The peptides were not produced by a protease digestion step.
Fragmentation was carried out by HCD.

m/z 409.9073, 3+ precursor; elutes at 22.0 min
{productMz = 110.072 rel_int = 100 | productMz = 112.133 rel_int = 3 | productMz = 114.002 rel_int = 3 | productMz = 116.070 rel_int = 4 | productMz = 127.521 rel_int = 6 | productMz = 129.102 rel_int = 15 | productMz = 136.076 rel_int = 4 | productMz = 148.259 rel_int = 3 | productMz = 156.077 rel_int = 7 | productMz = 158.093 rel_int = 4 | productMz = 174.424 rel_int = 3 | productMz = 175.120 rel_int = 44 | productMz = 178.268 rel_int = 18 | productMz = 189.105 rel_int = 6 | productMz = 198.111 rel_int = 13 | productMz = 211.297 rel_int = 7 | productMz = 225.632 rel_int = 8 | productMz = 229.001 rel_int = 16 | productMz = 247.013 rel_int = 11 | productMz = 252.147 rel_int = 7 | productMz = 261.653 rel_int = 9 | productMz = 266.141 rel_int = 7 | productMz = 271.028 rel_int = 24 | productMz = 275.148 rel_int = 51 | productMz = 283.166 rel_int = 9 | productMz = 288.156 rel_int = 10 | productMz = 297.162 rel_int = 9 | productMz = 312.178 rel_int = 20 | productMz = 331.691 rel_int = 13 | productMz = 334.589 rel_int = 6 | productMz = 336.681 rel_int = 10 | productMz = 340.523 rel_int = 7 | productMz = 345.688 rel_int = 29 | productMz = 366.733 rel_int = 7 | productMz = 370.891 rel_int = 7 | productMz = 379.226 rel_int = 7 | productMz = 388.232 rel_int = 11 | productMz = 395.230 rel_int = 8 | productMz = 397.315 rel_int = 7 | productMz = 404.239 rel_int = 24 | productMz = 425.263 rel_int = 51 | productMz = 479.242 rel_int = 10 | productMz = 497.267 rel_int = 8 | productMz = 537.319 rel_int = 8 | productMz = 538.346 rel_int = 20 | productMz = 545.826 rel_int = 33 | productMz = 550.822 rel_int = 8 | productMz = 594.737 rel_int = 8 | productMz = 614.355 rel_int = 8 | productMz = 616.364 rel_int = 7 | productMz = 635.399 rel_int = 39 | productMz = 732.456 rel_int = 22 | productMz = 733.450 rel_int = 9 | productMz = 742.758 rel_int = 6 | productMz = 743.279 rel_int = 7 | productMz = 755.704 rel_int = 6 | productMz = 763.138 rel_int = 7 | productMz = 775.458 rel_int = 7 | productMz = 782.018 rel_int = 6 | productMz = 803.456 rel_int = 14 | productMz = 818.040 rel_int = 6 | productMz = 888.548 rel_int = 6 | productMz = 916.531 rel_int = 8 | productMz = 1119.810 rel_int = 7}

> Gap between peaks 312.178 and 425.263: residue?
The interval measures 113.085 and matches leucine or isoleucine (L/I), residue mass 113.084.

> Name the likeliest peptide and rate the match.
HTRTPPIIHR
Match probability: 99%

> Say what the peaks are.
110.072: imm H, 158.093: y1-NH3, 175.120: y1, 189.105: b3-H2O²⁺, 198.111: b3²⁺, 288.156: b5-H2O²⁺, 297.162: b5²⁺, 312.178: y2, 336.681: b6-H2O²⁺, 345.688: b6²⁺, 366.733: y6²⁺, 404.239: precursor-NH3³⁺, 425.263: y3, 479.242: b4-NH3, 537.319: y9-NH3²⁺, 538.346: y4, 545.826: y9²⁺, 614.355: precursor²⁺, 635.399: y5, 732.456: y6, 775.458: a7, 803.456: b7, 888.548: a8, 916.531: b8

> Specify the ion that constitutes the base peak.
The ion at m/z 110.072 is imm H, corresponding to the immonium ion of histidine.

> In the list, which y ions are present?
y1, y2, y3, y4, y5, y6 and y9.

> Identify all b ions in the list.
b3, b5, b6, b7 and b8.